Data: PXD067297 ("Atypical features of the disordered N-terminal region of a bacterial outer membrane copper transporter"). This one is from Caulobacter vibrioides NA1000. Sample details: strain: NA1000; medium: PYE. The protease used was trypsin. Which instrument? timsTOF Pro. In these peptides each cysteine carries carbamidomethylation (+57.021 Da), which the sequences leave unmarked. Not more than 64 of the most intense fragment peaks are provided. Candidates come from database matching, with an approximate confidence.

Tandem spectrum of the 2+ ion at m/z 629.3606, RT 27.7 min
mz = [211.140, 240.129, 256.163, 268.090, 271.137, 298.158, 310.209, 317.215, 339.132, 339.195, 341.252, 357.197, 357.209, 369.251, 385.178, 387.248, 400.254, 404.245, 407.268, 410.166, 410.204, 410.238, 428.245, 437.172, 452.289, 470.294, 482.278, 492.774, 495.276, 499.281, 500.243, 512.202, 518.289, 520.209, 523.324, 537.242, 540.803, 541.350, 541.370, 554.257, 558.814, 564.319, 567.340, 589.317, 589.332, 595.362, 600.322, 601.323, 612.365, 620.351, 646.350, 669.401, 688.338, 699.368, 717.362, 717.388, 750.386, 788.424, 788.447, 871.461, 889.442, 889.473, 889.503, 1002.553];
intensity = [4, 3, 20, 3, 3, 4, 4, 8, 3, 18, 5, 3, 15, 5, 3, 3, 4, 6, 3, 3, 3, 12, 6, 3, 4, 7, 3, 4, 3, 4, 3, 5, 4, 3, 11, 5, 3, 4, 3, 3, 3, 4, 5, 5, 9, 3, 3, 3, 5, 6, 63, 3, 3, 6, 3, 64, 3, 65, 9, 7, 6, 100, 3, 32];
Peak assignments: {"256.163": "b3", "271.137": "internal AAGA", "317.215": "y3", "341.252": "a4", "357.209": "internal LTAA", "369.251": "b4", "404.245": "y4", "452.289": "b5-H2O", "470.294": "b5", "492.774": "y11-H2O^2", "518.289": "y5", "523.324": "b6-H2O", "589.332": "y6", "612.365": "b7", "620.351": "precursor-H2O^2", "646.350": "y7", "669.401": "b8", "699.368": "y8-H2O", "717.388": "y8", "788.424": "y9", "871.461": "y10-H2O", "889.473": "y10", "1002.553": "y11"}
Matches: {"AAILTAAGANSGLK": "confident"}
PTMs: none
Formula: C54H96N16O18
Monoisotopic mass: 1256.7089 Da
Precursor mass error: -1.8 ppm
Share of listed intensity explained: 72%
Protein: OmpW family outer membrane cation channel (ompW, A0A0H3C811)
Cleavage: one end was not made by the enzyme
Order not shown by the fragments: A1-I3, G12-K14